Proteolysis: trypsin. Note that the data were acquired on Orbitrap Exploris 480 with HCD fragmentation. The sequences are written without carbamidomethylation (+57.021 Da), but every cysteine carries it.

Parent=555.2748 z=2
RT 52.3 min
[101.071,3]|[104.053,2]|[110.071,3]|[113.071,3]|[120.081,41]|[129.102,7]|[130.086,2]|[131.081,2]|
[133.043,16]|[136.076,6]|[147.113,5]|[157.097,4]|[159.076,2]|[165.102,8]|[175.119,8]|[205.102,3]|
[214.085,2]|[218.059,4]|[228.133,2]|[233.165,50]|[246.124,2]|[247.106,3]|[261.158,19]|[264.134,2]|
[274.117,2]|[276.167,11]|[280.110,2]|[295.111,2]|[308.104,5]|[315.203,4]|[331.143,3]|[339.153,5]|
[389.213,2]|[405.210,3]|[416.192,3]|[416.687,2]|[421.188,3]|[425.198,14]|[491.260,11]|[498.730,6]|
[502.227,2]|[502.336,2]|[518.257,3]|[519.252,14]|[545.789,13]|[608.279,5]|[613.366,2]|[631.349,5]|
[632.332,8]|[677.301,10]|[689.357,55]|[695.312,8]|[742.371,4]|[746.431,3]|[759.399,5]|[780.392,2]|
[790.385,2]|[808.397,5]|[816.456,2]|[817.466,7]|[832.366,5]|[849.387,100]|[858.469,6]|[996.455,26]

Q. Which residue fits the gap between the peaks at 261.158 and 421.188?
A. Delta = 160.030; match: cysteine (C) with carbamidomethylation (residue mass 160.031).

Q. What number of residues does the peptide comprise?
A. Residues: 9.

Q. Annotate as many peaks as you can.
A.
ion	m/z
imm(F)	120.081
imm(C(cam))	133.043
y1	175.119
int. CG	218.059
int. LN	228.133
a2	233.165
b2	261.158
y2	276.167
int. FC-CO	280.110
int. FC	308.104
int. CGL	331.143
y3	405.210
y7-H2O++	416.192
y7-NH3++	416.687
b3	421.188
y7++	425.198
y8++	498.730
y4-NH3	502.227
y4	519.252
y5	632.332
y6	689.357
y7-NH3	832.366
y7	849.387
y8	996.455

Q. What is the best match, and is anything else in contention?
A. IFCGLNETR
Conf.: confident, 99%
Probable second peptide in the scan: HLGDGQSIVQIENQK, charge 3, m/z 555.96; its peaks: y1 147.113, y3 389.213, y4 518.257, b6 608.279, b7 695.312, y6 759.399, b8 808.397, y7 858.469